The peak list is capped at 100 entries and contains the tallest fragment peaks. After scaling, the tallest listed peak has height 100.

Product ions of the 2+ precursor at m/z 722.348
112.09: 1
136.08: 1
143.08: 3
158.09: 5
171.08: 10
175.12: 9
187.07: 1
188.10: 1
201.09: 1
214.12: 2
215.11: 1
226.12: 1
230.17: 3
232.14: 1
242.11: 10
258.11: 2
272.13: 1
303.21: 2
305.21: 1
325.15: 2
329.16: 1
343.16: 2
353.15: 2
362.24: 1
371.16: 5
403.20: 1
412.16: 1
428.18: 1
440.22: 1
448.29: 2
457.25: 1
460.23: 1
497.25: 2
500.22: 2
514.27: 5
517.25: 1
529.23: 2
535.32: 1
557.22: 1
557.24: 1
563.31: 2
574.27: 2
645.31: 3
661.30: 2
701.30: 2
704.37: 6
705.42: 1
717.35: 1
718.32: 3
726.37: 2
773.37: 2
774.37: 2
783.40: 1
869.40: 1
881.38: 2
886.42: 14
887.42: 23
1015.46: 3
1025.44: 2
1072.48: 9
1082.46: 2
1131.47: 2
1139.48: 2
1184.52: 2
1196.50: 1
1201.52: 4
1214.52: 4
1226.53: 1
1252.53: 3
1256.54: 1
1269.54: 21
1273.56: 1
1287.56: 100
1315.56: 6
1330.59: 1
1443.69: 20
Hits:
#1 (tmtpro)-GGGSYGSGGGGGGGR - 0.90
PTMs: a TMTpro tag on the N-terminus
Elemental formula: C51[13C]7H91N19[15N]2O22
Calculated mass: 1442.6823 Da
Share of listed intensity explained: 21%
Cleavages seen: 11 of 14
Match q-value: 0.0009
Protein match: Keratin, type II cytoskeletal 1 (KRT1, P04264)
Residues: 535-549
Precursor neutral mass: 1442.681 Da
Cleavage: one end was not made by the enzyme
Order taken from the database: G3-S4
Peak labels: Imm-R-NH3 at 112.09; Imm-Y at 136.08; y1-NH3 at 158.09; y1 at 175.12; y2-NH3 at 215.11; y2 at 232.14; y3-NH3 at 272.13; whole tag at 305.21; y4-NH3 at 329.16; b1 at 362.24; y5 at 403.20; a3 at 448.29; y6 at 460.23; y7-NH3 at 500.22; y7 at 517.25; a4 at 535.32; y8-NH3 at 557.24; b4 at 563.31; y8 at 574.27; y9 at 661.30; y10-NH3 at 701.30; y10 at 718.32; b5 at 726.37; b6 at 783.40; y11 at 881.38; y13 at 1025.44; y14 at 1082.46; p at 1443.69

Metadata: The sample analysed here came from Mus musculus. Experimental condition: material: chondrocytes; extract: total protein (unenriched); fraction: 06. Enzyme used for proteolysis: trypsin. What were the spectra measured on? Orbitrap Fusion Lumos.